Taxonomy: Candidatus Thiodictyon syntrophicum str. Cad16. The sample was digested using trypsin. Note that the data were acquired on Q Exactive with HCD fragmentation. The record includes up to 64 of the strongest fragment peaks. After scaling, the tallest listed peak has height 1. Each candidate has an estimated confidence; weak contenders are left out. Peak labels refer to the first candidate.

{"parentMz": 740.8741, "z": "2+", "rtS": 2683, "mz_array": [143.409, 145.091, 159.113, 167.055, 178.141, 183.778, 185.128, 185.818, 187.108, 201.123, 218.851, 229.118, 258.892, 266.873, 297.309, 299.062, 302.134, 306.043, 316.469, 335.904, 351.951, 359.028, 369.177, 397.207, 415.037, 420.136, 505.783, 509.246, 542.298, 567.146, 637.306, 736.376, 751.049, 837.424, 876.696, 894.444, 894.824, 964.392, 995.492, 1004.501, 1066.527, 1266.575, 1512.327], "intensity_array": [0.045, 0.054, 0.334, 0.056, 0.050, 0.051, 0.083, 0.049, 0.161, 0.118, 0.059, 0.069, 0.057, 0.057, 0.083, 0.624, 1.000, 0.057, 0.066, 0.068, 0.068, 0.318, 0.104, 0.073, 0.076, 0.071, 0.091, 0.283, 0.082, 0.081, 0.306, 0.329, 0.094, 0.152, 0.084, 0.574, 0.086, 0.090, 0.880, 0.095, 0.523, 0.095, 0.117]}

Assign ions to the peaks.
y5 at 509.25; y6 at 637.31; y7 at 736.38; y8 at 837.42; y9 at 894.44; y10 at 995.49; y11 at 1066.53; b2 at 187.11; b3 at 302.13; b4-H2O at 397.21; a2 at 159.11; internal-LA at 185.13; internal-TV at 201.12; internal-DL at 229.12

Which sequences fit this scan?
SVDLATGTVQGGYGR (confidence 0.99)

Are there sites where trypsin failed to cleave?
There are none.

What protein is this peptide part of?
LysM domain-containing protein (THSYN_30970, A0A2K8UIJ3), residues 743 to 757.

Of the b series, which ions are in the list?
b2 and b3.

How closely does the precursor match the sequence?
Error in ppm: +1.3 (calculated m/z 740.8732).